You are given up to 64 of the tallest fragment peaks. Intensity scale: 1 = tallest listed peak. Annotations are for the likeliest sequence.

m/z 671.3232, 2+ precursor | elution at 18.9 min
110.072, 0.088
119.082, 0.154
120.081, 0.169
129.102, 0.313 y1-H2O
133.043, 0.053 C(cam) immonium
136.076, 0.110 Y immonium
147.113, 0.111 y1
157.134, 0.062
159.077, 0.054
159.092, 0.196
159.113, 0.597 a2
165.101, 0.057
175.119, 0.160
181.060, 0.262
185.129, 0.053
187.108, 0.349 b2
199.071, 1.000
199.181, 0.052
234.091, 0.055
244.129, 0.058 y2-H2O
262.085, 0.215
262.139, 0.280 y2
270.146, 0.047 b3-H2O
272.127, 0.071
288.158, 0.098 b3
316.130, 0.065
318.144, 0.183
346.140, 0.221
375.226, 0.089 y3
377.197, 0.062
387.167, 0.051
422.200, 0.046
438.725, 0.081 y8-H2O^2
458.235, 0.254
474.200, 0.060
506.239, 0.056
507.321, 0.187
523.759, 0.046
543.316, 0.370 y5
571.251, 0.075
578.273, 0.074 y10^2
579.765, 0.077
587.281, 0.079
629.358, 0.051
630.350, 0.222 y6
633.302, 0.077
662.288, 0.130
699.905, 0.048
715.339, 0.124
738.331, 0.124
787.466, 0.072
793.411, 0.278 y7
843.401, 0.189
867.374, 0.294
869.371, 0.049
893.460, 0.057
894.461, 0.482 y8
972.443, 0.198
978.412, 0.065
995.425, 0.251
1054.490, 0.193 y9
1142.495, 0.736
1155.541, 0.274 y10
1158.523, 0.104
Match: SVTC[Carbamidomethyl]TYSPALN[Deamidated]K [high, 99%]
Formula: C57H92N14O21S; Mass error: +2.7 ppm; Backbone bonds with an ion: 9 of 11; From protein: Cellular tumor antigen p53 (TP53, P04637); Precursor neutral mass: 1340.632 Da; Residues the ladder does not order: S1-V2, P8-A9

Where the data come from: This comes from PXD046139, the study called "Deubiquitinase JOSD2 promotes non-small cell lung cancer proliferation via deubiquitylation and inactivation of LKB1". Species sampled: Homo sapiens. Experimental condition: material: cell lysate affinity pull-down. The proteins underwent trypsin digestion. The peptide ions were fragmented by HCD; the mass spectrometer was Q Exactive Plus.